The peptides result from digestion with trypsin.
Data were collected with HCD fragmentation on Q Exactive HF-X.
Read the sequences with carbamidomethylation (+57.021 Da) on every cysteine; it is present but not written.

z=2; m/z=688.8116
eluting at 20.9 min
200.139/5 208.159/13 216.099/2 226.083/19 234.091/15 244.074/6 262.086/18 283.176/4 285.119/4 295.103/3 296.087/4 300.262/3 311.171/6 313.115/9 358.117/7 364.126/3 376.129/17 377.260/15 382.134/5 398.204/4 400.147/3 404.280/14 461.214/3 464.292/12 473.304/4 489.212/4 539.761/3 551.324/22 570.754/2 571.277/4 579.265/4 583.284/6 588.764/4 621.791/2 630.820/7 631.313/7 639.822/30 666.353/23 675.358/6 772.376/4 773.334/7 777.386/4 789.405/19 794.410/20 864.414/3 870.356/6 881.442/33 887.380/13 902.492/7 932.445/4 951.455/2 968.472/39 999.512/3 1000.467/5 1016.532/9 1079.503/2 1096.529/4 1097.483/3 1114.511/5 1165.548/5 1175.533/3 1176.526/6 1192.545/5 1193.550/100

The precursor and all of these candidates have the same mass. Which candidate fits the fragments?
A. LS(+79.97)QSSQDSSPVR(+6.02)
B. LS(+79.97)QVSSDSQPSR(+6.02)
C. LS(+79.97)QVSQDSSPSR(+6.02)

Candidate A. How many b and y ions match? 8 for A, 2 for B and 2 for C.

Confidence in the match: 99%
Explained peaks: 377.260 y3, 464.292 y4, 551.324 y5, 666.353 y6, 794.410 y7, 881.442 y8, 968.472 y9, 1096.529 y10, 777.386 y7-NH3, 864.414 y8-NH3, 951.455 y9-NH3, 1079.503 y10-NH3, 539.761 y10-H2O^2+, 1165.548 y11-H3PO4, 583.284 y11-H3PO4^2+, 311.171 b3-H3PO4, 398.204 b4-H3PO4, 639.822 precursor-H3PO4^2+